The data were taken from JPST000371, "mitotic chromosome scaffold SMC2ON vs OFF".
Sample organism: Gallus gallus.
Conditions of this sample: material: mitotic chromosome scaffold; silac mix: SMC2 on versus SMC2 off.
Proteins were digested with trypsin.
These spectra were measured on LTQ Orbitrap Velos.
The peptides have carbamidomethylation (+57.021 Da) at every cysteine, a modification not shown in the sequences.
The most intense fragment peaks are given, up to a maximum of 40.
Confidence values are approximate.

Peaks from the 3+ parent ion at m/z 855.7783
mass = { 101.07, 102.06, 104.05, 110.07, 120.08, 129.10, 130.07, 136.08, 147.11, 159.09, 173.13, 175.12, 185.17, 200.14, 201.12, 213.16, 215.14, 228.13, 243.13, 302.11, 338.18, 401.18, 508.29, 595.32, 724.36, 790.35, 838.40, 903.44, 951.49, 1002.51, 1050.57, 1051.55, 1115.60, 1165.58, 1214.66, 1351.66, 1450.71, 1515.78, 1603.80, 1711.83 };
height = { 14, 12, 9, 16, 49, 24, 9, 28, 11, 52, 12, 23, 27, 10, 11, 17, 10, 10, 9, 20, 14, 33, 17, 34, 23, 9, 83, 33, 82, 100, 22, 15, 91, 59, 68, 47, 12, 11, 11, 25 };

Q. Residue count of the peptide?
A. Residues: 23.

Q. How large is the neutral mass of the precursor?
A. 2564.313 Da = 3 × (m/z − 1.00728).

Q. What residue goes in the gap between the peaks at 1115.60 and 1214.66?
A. The spacing of 99.06 matches valine (V), whose residue mass is 99.07.

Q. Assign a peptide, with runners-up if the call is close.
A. LVSGSKDTDVIVWDVINESGLYR - confident

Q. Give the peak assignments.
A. 102.06 is immonium E, 136.08 is immonium Y, 159.09 is immonium W, 175.12 is y1, 185.17 is a2, 200.14 is int(IN-CO), 213.16 is b2, 228.13 is int(IN), 302.11 is int(WD), 338.18 is y2, 401.18 is int(VWD), 508.29 is y4, 595.32 is y5, 724.36 is y6, 838.40 is y7, 903.44 is b9, 951.49 is y8, 1002.51 is b10, 1050.57 is y9, 1115.60 is b11, 1165.58 is y10, 1214.66 is b12, 1351.66 is y11, 1515.78 is b14

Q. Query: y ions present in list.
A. y1, y2, y4, y5, y6, y7, y8, y9, y10 and y11.

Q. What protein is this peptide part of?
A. WD repeat-containing protein 3 (WDR3, A0A8V0ZP70), residues 122 to 144 (shared; other genes: 1).

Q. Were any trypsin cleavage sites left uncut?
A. Uncut after K6; total 1.

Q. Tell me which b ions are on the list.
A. b2, b9, b10, b11, b12 and b14.